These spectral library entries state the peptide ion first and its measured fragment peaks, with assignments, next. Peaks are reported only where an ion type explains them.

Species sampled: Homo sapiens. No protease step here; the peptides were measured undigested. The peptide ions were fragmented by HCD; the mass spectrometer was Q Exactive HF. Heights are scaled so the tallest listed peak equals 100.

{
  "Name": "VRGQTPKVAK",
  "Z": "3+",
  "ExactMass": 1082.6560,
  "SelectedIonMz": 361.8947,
  "msms": [[84.045,12,"immonium Q-NH3"],[84.081,100,"immonium K-NH3"],[129.102,80,"y1-H2O"],[130.086,35,"y1-NH3"],[147.113,27,"y1"],[218.150,11,"y2"],[239.150,9,"b2-NH3"],[271.687,13,"y5^2"],[317.219,14,"y3"],[325.224,8,"int(PKV)"],[327.204,6,"int(TPK)"],[355.889,17,"parent-H2O^3"],[396.262,5,"int(PKVA)"],[413.262,6,"a4"],[424.759,17,"b8-H2O^2"],[433.764,14,"b8^2"],[441.257,25,"b4"],[445.314,6,"y4"],[469.283,12,"b9^2"],[514.310,8,"a5"],[542.305,25,"b5"],[542.366,13,"y5"],[767.452,5,"b7"]]
}
Posterior probability: 99%

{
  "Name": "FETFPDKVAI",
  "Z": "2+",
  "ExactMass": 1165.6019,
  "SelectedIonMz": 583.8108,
  "msms": [[84.045,9,"immonium E-H2O"],[84.081,29,"immonium K-NH3"],[86.097,58,"immonium L/I"],[102.056,14,"immonium E"],[120.081,100,"immonium F"],[132.102,31,"y1"],[203.139,12,"y2"],[213.087,6,"int(PD)"],[244.130,3,"int(DK)"],[249.124,71,"a2"],[277.119,52,"b2"],[321.695,6,"y6^2"],[341.182,37,"int(PDK)"],[360.156,20,"b3-H2O"],[378.166,15,"b3"],[414.236,3,"int(DKVA)"],[430.304,4,"y4"],[440.251,29,"int(PDKV)"],[511.288,17,"int(PDKVA)"],[642.383,32,"y6"],[789.451,5,"y7"],[964.477,4,"b8"]]
}
Posterior probability: 99%